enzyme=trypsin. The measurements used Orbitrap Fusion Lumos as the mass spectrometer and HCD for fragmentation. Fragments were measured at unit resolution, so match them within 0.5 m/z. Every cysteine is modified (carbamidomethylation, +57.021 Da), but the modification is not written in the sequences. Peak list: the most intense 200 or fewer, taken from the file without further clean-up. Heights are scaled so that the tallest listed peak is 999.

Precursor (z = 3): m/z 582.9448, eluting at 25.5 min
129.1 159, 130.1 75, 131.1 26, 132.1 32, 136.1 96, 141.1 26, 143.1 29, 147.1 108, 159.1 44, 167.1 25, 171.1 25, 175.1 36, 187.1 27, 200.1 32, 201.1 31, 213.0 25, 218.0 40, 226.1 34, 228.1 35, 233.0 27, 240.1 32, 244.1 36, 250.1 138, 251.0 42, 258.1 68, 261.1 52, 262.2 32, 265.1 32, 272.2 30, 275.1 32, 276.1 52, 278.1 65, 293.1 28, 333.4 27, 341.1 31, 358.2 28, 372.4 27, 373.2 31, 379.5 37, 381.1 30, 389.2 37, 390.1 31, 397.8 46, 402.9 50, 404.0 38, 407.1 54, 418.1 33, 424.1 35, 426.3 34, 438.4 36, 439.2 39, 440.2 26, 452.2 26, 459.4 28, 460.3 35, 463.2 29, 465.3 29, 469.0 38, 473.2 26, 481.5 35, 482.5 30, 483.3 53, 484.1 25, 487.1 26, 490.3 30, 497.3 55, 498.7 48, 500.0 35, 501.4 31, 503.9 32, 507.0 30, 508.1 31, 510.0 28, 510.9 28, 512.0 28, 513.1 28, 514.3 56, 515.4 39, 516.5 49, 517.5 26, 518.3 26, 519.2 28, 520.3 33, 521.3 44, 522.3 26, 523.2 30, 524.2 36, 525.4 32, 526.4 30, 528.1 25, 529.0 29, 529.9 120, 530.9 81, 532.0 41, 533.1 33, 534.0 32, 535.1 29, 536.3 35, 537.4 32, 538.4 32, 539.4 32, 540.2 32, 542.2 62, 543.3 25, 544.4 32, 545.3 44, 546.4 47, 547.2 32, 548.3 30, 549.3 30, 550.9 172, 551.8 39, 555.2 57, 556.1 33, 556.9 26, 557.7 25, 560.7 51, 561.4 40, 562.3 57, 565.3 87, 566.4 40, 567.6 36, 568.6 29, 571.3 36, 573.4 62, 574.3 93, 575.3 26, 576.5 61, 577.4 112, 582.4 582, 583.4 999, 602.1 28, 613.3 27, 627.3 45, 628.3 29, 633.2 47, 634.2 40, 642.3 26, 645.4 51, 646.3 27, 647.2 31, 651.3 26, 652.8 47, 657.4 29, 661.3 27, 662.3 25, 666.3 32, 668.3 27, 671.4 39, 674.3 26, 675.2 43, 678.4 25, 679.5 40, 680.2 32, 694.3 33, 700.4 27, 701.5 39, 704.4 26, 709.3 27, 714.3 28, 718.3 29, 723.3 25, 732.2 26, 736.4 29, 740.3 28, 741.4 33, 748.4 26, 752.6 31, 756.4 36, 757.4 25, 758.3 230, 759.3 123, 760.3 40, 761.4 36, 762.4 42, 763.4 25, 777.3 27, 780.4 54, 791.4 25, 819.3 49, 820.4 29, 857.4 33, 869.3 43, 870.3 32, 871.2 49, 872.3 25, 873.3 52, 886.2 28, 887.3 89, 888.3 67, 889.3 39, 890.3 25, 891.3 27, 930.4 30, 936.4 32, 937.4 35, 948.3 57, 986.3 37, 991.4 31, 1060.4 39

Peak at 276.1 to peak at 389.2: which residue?
Observed 113.1, residue mass 113.1, matched to leucine or isoleucine (L/I).

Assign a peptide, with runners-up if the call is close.
QRDNLEDDKEDLEK [98%]

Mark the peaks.
* 129.1 = y1-H2O
* 147.1 = y1
* 276.1 = y2
* 389.2 = y3
* 514.3 = b4
* 627.3 = b5
* 633.2 = y5
* 756.4 = b6
* 991.4 = y8

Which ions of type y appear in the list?
y1, y2, y3, y5 and y8.

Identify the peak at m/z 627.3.
You are looking at b5 at m/z 627.3, which corresponds to the first 5 residues (QRDNL), charge 1+.

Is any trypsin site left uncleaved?
The chain stayed uncut after R2 and K9, which makes 2.

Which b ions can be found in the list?
b4, b5 and b6.